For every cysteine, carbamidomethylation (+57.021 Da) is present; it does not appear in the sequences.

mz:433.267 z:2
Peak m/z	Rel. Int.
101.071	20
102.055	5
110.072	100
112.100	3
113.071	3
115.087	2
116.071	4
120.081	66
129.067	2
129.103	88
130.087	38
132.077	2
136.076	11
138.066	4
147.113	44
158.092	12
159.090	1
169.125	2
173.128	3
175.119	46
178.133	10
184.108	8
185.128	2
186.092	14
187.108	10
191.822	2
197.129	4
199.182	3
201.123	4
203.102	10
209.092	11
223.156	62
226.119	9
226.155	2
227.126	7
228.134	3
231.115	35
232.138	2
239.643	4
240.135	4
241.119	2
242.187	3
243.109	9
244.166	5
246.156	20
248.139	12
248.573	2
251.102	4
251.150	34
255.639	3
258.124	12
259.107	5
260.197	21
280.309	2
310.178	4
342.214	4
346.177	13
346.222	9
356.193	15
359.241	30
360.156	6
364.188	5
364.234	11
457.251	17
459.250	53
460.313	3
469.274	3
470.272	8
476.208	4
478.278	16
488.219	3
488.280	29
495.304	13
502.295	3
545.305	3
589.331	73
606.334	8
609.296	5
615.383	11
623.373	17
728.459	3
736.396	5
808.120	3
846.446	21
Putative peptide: HIINQIK (secure, 98%)
PTMs: none
Monoisotopic mass: 864.5181 Da
Share of listed intensity explained: 41%
Bonds covered: 6 of 6
Neutral mass: 864.519 Da
Order not fixed by the main ion series: none
Peak annotations:
110.072 H immonium
129.103 y1-18
223.156 a2
147.113 y1
130.087 y1-17
251.150 b2
260.197 y2
101.071 Q immonium
478.278 b4
356.193 internal-INQ
364.234 b3
615.383 y5
346.222 b3-18
606.334 b5
239.643 b4^2
502.295 y4
728.459 y6
469.274 internal-IINQ
242.187 y2-18
Probable second peptide in the scan: QFTEIAR, charge 2, m/z 432.73; its peaks: y1 175.119, y2 246.156, y3 359.241, y4 488.280, y5 589.331, y6 736.396

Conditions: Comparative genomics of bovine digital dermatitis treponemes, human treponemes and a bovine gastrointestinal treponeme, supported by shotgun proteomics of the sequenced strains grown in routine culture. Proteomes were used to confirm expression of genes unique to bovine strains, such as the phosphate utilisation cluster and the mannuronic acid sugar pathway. Sample details: organism: Treponema pedis; material: cell pellet. The peptides result from digestion with trypsin. The experiment used Q Exactive as its mass spectrometer.